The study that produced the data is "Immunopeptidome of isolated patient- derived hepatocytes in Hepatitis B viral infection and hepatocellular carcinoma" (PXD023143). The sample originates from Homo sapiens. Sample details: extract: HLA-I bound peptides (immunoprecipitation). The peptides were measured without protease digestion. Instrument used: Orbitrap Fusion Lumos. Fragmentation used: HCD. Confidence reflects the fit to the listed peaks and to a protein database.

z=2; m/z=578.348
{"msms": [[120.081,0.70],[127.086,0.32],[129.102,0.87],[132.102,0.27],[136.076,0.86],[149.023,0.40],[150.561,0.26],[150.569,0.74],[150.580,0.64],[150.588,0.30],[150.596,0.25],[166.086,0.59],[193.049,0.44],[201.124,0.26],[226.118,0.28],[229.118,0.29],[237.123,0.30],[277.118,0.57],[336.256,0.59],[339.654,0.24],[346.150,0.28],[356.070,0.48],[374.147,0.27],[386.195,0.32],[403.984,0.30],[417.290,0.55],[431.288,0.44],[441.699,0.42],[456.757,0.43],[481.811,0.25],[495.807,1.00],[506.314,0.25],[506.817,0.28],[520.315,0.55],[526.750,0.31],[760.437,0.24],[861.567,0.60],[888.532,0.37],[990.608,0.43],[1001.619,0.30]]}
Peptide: GPLKRPIVEF
Confidence: confident
Modifications: none | Monoisotopic mass: 1154.6812 Da | Explained intensity: 32% | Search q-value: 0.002 | Protein match: RNA-binding protein 28 (RBM28, Q9NW13) | Protein positions: 568-577 | Observed mass: 1154.681 Da
Peaks accounted for:
120.081,imm F
127.086,a2
166.086,y1
277.118,y2-H2O
431.288,b8(2+)
495.807,b9(2+)
760.437,y6
861.567,b8
888.532,y7
990.608,b9
1001.619,y8